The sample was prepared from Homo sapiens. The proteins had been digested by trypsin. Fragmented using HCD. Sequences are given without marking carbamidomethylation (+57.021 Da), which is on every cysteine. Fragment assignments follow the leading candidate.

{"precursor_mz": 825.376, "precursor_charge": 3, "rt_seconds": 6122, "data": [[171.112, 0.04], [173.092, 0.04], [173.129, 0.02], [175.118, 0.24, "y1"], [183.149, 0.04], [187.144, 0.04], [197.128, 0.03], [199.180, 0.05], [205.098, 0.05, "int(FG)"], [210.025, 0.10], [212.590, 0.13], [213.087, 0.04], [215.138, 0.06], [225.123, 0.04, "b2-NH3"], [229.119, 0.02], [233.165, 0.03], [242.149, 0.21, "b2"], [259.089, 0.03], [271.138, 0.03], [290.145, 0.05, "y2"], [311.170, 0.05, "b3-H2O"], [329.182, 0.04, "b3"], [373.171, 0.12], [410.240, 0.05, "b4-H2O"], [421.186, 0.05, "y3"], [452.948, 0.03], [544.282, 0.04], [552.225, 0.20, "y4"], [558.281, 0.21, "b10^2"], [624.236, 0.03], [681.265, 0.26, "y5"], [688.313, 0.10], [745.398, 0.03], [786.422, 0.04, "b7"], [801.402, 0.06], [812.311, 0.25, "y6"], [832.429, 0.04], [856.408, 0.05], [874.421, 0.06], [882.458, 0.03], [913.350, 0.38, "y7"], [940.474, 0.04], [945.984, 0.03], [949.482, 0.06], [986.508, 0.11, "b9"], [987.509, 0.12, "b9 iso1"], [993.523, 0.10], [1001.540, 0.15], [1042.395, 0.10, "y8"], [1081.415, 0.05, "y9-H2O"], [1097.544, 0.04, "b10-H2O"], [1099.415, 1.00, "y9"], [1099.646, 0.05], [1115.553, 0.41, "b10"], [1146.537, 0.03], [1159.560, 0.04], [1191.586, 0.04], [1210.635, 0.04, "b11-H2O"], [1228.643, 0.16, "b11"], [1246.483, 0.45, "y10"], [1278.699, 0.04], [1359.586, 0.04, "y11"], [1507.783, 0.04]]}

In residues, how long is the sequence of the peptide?
It has 21 residues.

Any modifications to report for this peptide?
No.

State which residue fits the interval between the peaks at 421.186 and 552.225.
The two peaks differ by 131.039; this matches methionine (M), residue mass 131.040.

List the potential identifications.
IQSVKTEAEELFGETMEMMDR [very high]

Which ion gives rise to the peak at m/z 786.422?
Ion: b7. m/z: 786.422. Corresponds to the first 7 residues (IQSVKTE), charge 1+.

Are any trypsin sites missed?
1 missed: after K5.